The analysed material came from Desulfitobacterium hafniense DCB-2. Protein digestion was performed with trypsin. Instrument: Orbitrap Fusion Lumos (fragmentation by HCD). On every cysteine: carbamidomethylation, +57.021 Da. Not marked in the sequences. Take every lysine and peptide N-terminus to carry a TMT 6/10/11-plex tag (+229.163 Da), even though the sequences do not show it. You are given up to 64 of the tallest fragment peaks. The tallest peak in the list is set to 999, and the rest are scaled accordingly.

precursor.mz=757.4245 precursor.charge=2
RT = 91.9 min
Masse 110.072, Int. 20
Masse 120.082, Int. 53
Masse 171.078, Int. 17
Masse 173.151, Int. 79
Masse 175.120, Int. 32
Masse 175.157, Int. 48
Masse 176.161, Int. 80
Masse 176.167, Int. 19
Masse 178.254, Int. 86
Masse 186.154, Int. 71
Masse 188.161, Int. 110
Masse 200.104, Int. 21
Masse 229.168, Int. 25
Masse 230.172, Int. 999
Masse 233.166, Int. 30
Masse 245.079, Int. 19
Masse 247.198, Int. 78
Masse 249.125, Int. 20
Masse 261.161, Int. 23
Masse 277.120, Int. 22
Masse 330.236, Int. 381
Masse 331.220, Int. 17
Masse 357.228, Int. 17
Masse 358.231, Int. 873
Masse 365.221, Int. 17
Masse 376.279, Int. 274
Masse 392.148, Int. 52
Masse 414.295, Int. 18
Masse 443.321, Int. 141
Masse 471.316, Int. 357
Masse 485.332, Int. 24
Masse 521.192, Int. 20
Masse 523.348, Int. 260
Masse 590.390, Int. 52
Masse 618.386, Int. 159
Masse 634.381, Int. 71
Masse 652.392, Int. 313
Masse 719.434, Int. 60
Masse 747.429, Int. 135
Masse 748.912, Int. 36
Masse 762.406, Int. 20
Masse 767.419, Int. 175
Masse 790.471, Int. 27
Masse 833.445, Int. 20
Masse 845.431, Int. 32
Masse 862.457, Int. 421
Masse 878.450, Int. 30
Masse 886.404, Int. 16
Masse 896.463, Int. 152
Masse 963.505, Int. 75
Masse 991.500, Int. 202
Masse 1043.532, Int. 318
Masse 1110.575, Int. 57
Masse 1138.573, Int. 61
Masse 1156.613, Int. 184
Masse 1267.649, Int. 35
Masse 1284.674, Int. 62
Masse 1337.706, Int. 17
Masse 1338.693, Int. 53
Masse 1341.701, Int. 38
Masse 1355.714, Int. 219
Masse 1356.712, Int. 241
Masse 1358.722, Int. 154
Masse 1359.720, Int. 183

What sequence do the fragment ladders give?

Precursor: m/z 757.4245; charge: 2+; neutral mass: 1512.834 Da.

y series (read from the C-terminus; start 19.018, water plus a proton):
y1 376.279: +357.261 = K(+229.16)
y2 523.348: +147.069 = F
y3 652.392: +129.044 = E
y4 767.419: +115.027 = D
y5 896.463: +129.044 = E
y6 1043.532: +147.069 = F
y7 1156.613: +113.081 = L/I
Mass difference, last y ion to MH+: 357.23 = Q with the terminal +229.16

b series | from N-terminus | start H+ (1.007):
b1 358.231: +357.224 = Q with the terminal +229.16
b2 471.316: +113.085 = L/I
b3 618.386: +147.070 = F
b4 747.429: +129.043 = E
b5 862.457: +115.028 = D
b6 991.500: +129.043 = E
b7 1138.573: +147.073 = F
Spacing between the final b ion and MH+ minus water: 357.26 = K(+229.16)

Record: peptide QIFEDEFK, matched; mass 1512.823 Da, calculated. The ladders do not distinguish L from I.

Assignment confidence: very strong
Ion assignments:
- 120.082: immonium F
- 230.172: whole tag
- 233.166: internal-IF-CO
- 245.079: internal-ED
- 249.125: internal-FE-CO
- 261.161: internal-IF
- 277.120: internal-FE
- 330.236: a1
- 358.231: b1
- 376.279: y1
- 392.148: internal-FED
- 443.321: a2
- 471.316: b2
- 521.192: internal-FEDE
- 523.348: y2
- 590.390: a3
- 618.386: b3
- 634.381: y3-H2O
- 652.392: y3
- 719.434: a4
- 747.429: b4
- 748.912: precursor-NH3^2
- 767.419: y4
- 845.431: b5-NH3
- 862.457: b5
- 878.450: y5-H2O
- 896.463: y5
- 963.505: a6
- 991.500: b6
- 1043.532: y6
- 1110.575: a7
- 1138.573: b7
- 1156.613: y7